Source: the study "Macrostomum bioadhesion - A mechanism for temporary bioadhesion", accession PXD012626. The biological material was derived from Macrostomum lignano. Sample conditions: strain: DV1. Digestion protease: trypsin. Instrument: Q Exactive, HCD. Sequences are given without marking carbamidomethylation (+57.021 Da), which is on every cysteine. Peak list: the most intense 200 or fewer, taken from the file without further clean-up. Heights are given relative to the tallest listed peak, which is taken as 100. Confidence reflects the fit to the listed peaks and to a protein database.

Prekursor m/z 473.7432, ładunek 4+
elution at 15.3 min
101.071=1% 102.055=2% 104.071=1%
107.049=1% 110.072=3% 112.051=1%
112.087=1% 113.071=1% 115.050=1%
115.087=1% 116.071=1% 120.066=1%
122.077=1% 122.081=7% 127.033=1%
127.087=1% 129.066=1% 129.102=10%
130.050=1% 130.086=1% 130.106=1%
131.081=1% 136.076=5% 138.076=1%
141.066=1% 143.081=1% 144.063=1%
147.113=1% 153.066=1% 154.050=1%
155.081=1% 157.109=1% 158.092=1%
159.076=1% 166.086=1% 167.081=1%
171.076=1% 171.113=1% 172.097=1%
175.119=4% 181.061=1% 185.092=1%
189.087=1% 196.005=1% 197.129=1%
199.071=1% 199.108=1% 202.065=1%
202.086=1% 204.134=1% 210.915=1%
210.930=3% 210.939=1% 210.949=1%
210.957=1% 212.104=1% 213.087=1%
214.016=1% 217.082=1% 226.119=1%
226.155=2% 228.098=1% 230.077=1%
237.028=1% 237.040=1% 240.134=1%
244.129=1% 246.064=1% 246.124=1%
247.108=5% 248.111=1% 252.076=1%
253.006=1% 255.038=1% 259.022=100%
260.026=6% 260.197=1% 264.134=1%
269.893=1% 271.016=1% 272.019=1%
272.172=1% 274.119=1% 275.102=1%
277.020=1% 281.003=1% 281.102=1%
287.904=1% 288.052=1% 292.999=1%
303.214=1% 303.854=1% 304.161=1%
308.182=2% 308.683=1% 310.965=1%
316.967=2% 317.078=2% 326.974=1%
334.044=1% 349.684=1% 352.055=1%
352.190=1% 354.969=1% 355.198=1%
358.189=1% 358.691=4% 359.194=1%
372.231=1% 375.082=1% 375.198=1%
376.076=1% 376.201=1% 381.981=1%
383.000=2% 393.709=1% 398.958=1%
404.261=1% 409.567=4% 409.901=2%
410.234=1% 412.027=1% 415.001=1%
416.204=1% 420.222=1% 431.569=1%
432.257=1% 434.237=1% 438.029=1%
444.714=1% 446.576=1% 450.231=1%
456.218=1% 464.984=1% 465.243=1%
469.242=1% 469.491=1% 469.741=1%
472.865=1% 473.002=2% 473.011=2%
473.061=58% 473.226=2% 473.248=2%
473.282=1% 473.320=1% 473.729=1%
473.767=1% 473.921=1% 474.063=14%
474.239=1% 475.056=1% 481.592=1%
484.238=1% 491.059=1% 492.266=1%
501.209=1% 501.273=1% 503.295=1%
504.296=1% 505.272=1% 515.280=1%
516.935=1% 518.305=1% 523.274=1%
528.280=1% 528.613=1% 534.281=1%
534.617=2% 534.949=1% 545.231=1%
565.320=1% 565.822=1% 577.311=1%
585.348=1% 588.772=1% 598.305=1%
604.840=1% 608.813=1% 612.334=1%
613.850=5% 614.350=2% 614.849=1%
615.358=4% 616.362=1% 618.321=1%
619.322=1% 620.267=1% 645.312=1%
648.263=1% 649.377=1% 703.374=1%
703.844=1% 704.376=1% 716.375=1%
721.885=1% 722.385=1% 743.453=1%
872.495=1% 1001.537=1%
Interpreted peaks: y1 +R at 175.119; y2 +K at 303.214; y3 +T at 404.261; y4 +N at 518.305; y5 +P at 615.358; y5^2+ at 308.182; y6 +K at 743.453; y6^2+ at 372.231; y7 +E at 872.495; y8 +E at 1001.537; y8^2+ at 501.273; y9^2+ +K at 565.320; y10^2+ +P at 613.850; y10^3+ at 409.567; y12^2+ +SE at 721.885; y12^3+ at 481.592; y13^3+ +T at 515.280; y14^3+ +G at 534.281; y1-18 at 157.109; y1-17 at 158.092; y8-18^2+ at 492.266; y10-18^2+ at 604.840; b2-18 at 274.119; b2-17 at 275.102; b6-18 at 648.263; a1 at 101.071; a2 at 264.134; prec-18^4+ at 469.242; prec-17^4+ at 469.491; E immonium at 102.055; R-17 immonium at 112.087; Y immonium at 136.076; y5^2+ 13C at 308.683; y10^3+ 13C at 409.901; y10^3+ 13C2 at 410.234; prec-17^4+ 13C at 469.741; y14^3+ 13C at 534.617; y14^3+ 13C2 at 534.949; y9^2+ 13C at 565.822; y10^2+ 13C at 614.350; y10^2+ 13C2 at 614.849; y5 13C at 616.362; y12^2+ 13C at 722.385
Best candidate: QYGTSEPKEEKPNTKR (confidence 0.90)
Elemental formula: C80H130N24O29 | Calculated mass: 1890.9436 Da | Mass error: +0.1 ppm | Bond coverage: 13 of 15 | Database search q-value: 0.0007 | Protein: Uncharacterized protein (BOX15_Mlig012201g1, A0A267FG87) | Location: 341-356 | Order not fixed by the main ion series: Q1-Y2, S5-E6